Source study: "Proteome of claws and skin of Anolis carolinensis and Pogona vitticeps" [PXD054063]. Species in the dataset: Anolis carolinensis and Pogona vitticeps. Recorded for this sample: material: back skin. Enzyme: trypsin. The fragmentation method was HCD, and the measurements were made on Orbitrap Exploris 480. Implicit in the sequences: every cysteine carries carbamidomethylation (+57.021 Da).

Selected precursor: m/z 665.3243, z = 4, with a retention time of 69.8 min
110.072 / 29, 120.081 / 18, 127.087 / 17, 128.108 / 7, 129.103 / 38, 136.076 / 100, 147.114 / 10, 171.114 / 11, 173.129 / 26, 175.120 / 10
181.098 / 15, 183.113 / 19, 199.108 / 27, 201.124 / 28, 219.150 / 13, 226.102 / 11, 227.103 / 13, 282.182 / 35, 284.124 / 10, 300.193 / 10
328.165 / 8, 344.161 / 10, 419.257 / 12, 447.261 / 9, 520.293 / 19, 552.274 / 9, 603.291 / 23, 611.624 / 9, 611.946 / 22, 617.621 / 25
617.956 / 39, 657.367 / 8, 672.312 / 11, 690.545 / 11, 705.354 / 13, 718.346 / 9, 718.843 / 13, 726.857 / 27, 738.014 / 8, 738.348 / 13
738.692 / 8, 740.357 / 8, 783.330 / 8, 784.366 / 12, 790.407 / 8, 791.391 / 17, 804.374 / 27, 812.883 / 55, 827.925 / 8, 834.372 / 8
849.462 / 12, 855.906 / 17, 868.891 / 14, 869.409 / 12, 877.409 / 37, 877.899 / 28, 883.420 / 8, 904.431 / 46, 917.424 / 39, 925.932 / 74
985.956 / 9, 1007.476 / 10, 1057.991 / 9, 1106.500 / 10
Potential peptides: {"VTVFPTYPEGDGGRMSDTGK[Carbamyl]TLMR": "85%", "another sequence or form": "15%"}
Mods: carbamylation on K20
Mass error: +3.9 ppm
Matched intensity: 63%
Cleavages seen: 13 of 23
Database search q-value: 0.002
Neutral mass: 2657.268 Da
Stretches of unproven order: V1-T2, T6-Y7, G12-M15, S16-D17, T18-K20, T21-M23
Annotation:
120.08 imm. F
136.08 imm. Y
171.11 int. PT-CO
173.13 a2
175.12 y1
181.10 int. PT-H2O
183.11 b2-H2O
199.11 int. PT
201.12 b2
227.10 int. PE
282.18 b3-H2O
284.12 int. PEG
300.19 b3
447.26 b4
520.29 y4
617.62 y17(3+)
617.96 y17(3+) M+1
718.35 y13-NH3(2+)
718.84 y13-NH3(2+) M+1
726.86 y13(2+)
738.01 y20(3+)
738.35 y20(3+) M+1
784.37 y14(2+)
790.41 b7-H2O
804.37 b15(2+)
812.88 y15(2+)
849.46 y7
868.89 y16-NH3(2+)
877.41 y16(2+)
917.42 y17-NH3(2+)
925.93 y17(2+)
1057.99 y19(2+)